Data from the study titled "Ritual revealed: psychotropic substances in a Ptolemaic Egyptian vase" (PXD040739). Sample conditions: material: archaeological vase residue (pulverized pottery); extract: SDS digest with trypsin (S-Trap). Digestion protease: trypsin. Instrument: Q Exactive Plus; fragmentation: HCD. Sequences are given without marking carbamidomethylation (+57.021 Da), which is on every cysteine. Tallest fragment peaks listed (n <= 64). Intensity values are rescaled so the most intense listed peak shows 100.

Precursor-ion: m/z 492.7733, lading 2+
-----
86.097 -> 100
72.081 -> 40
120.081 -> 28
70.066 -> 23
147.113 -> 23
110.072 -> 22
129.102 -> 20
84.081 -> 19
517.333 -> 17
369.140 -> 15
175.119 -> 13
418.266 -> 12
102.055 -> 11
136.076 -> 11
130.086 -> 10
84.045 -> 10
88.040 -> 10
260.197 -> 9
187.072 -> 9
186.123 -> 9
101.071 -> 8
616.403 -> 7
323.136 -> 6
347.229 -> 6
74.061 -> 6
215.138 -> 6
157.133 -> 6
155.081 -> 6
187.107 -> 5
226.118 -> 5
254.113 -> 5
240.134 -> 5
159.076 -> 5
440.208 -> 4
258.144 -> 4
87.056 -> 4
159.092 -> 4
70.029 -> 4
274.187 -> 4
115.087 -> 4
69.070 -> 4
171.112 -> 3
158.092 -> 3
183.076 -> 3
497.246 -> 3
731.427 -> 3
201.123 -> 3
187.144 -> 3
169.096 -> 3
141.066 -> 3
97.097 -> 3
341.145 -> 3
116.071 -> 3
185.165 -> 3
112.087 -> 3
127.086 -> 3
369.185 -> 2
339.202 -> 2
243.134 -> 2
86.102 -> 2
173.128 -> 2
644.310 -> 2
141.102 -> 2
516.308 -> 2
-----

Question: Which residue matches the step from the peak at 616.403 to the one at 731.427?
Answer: The peaks are 115.024 apart, matching aspartate (D) with residue mass 115.027.

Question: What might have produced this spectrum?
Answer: (-17.03)-QAADVVASLK [almost certain]

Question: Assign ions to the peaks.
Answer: immonium V (72.081), a1 (84.045), immonium K-NH3 (84.081), immonium L/I (86.097), immonium D (88.040), immonium Q (101.071), y1-H2O (129.102), y1-NH3 (130.086), AS-H2O internal (141.066), y1 (147.113), a2 (155.081), AS internal (159.076), VA internal (171.112), SL-CO internal (173.128), b2 (183.076), AD internal (187.072), SL internal (201.123), a3 (226.118), VAS-H2O internal (240.134), b3 (254.113), VAS internal (258.144), y2 (260.197), a4 (341.145), y3 (347.229), b4 (369.140), y4 (418.266), y5 (517.333), y6 (616.403), y7 (731.427)

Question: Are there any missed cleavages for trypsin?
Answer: No missed cleavages.